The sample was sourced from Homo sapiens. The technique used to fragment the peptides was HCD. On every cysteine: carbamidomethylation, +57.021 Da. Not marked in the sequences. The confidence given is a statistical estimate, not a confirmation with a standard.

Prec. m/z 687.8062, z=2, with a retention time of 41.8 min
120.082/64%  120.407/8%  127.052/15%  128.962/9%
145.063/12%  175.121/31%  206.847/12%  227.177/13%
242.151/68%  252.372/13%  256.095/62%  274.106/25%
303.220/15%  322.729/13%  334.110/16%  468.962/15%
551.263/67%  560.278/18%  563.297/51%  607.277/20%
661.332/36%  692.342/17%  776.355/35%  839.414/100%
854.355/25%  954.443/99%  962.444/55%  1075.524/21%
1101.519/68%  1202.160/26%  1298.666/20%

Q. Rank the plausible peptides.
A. GSEFDFEEMKR
Assignment confidence: 0.99

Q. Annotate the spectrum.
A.
* 839.414 = y6
* 954.443 = y7
* 1101.519 = y8
* 551.263 = y8(2+)
* 120.082 = immonium F
* 256.095 = b3-H2O
* 563.297 = y4
* 175.121 = y1
* 274.106 = b3
* 607.277 = y9-NH3(2+)
* 692.342 = y5
* 303.220 = y2
* 127.052 = b2-H2O
* 145.063 = b2